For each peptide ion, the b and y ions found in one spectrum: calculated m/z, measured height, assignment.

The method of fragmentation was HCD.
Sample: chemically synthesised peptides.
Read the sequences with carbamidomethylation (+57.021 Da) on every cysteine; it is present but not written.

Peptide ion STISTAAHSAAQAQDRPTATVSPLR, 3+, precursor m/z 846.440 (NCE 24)
841.453: 50% [y16^2+]
884.969: 100% [y17^2+]
953.498: 100% [y18^2+]
989.017: 100% [y19^2+]

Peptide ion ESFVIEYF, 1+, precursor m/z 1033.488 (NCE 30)
166.086: 8% [y1]
217.082: 8% [b2]
329.150: 32% [y2]
364.150: 100% [b3]
463.219: 59% [b4]
576.303: 19% [b5]

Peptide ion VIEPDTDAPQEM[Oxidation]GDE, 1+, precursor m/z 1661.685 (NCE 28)
467.144: 2% [y4]
596.187: 3% [y5]
821.298: 100% [y7]
841.394: 8% [b8]
892.335: 18% [y8]
1007.362: 1% [y9]
1066.505: 3% [b10]
1108.410: 2% [y10]
1195.548: 4% [b11]
1320.490: 22% [y12]
1342.583: 3% [b12]
1449.532: 3% [y13]

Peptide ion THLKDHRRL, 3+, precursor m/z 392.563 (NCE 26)
239.114: 16% [b2]
291.185: 100% [y4^2+]
348.699: 2% [y5^2+]
352.198: 4% [b3]
412.746: 11% [y6^2+]
469.288: 36% [y7^2+]
480.293: 1% [b4]
537.818: 4% [y8^2+]
595.320: 17% [b5]

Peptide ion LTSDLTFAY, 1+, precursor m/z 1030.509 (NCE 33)
182.081: 5% [y1]
215.139: 47% [b2]
253.118: 16% [y2]
400.187: 4% [y3]
417.198: 100% [b4]
501.234: 8% [y4]
530.282: 18% [b5]
614.318: 2% [y5]
631.330: 16% [b6]
778.398: 7% [b7]
849.435: 4% [b8]